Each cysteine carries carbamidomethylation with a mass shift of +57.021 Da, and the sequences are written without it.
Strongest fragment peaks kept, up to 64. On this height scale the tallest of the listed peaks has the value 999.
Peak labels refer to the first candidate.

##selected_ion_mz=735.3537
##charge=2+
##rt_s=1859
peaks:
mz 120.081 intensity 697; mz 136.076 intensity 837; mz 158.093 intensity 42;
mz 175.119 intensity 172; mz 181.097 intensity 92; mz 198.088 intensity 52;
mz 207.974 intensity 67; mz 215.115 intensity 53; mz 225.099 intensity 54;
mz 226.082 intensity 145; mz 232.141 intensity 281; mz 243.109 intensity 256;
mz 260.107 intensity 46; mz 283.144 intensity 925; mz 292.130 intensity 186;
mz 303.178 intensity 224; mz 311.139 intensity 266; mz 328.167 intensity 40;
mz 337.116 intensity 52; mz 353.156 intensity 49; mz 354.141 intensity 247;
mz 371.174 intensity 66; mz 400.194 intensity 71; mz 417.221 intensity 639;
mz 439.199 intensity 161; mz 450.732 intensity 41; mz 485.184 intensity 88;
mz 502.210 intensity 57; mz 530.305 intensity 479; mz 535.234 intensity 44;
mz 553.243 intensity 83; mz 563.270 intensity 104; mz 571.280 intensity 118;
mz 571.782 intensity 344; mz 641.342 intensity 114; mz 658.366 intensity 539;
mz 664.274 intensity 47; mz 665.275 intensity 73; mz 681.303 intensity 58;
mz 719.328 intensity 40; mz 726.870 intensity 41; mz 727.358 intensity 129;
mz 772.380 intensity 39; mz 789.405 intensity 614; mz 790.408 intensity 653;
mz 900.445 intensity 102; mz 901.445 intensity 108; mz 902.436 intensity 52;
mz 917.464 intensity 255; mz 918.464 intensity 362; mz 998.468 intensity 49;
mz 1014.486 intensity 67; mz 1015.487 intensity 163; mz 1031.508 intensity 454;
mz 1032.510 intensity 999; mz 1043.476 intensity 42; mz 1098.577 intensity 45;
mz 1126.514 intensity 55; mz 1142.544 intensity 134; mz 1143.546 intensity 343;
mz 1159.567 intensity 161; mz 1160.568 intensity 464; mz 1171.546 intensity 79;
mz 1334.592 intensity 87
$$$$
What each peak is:
mz,ion
175.119,y1
232.141,y2
303.178,y3
417.221,y4
530.305,y5
658.366,y6
789.405,y7
917.464,y8
1031.508,y9
1159.567,y10
311.139,b2
439.199,b3
553.243,b4
681.303,b5
158.093,y1-NH3
215.115,y2-NH3
400.194,y4-NH3
641.342,y6-NH3
772.380,y7-NH3
900.445,y8-NH3
1014.486,y9-NH3
1142.544,y10-NH3
535.234,b4-H2O
664.274,b5-NH3
283.144,a2
243.109,QN internal
260.107,QM internal
292.130,YQ internal
502.210,QNQM internal
120.081,Imm-F
136.076,Imm-Y
901.445,y8-NH3 13C
Shortlist: {"FYQNQMQINAGR": "99%"}
PTMs: none
Molecular formula: C63H96N20O19S
Theoretical neutral mass: 1468.6881 Da
Precursor mass error: +3.2 ppm
Share of listed intensity explained: 61%
Bond coverage: 10 of 11

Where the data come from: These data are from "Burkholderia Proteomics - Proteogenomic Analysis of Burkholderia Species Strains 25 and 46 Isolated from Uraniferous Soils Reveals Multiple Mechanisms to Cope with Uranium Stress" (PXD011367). Derived from Burkholderia sp. H5.7(2011). Sample details: strain: SRS-46; genome: SAMN08567954; material: cells; treatment: untreated (no uranium); dose: 0 µM uranium; time: 1 day; medium: 4 M medium with 0.04% yeast extract. Proteins were digested with trypsin. Acquisition instrument: Q Exactive.